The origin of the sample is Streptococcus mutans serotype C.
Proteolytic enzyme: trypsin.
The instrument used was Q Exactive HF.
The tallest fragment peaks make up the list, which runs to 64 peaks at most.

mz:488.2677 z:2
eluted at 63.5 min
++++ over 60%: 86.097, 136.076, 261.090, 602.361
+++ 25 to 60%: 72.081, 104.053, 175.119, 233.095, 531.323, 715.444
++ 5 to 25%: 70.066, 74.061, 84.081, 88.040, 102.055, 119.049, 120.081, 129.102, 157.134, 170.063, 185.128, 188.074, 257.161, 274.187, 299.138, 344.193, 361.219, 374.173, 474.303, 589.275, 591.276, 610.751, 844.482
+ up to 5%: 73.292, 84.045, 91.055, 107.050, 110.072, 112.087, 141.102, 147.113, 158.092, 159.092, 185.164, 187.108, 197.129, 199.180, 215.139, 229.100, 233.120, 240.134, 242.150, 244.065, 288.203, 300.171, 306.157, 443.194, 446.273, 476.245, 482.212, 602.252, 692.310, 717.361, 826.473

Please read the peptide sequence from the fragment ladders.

The precursor ion (m/z 488.2677, charge 2+) has a neutral mass of 974.521 Da.

Here is the y series, read from the C-terminus and starting from water plus a proton (19.018):
y1 175.119: +156.101 = R
y2 274.187: +99.068 = V
y3 361.219: +87.032 = S
y4 474.303: +113.084 = L/I
y5 531.323: +57.020 = G
y6 602.361: +71.038 = A
y7 715.444: +113.083 = L/I
y8 844.482: +129.038 = E
Delta (MH+ - last y): 131.05 = M

b fragments, read from the N-terminus, starting with one proton (1.007):
b2 261.090: +260.083 = possibly E + M (order not shown)
b3 374.173: +113.083 = L/I

The assignment is MEIAGISVR, and calculation gives its mass as 974.522 Da. Note that the steps do not separate L from I.

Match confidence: 99%
Peak labels:
| m/z | ion |
|---|---|
| 72.081 | immonium V |
| 84.045 | immonium E-H2O |
| 86.097 | immonium L/I |
| 102.055 | immonium E |
| 104.053 | immonium M |
| 112.087 | immonium R-NH3 |
| 157.134 | internal-IA-CO |
| 158.092 | y1-NH3 |
| 175.119 | y1 |
| 185.128 | internal-IA |
| 187.108 | internal-SV |
| 233.095 | a2 |
| 242.150 | internal-IAG |
| 257.161 | y2-NH3 |
| 261.090 | b2 |
| 274.187 | y2 |
| 344.193 | y3-NH3 |
| 361.219 | y3 |
| 374.173 | b3 |
| 474.303 | y4 |
| 531.323 | y5 |
| 602.361 | y6 |
| 715.444 | y7 |
| 826.473 | y8-H2O |
| 844.482 | y8 |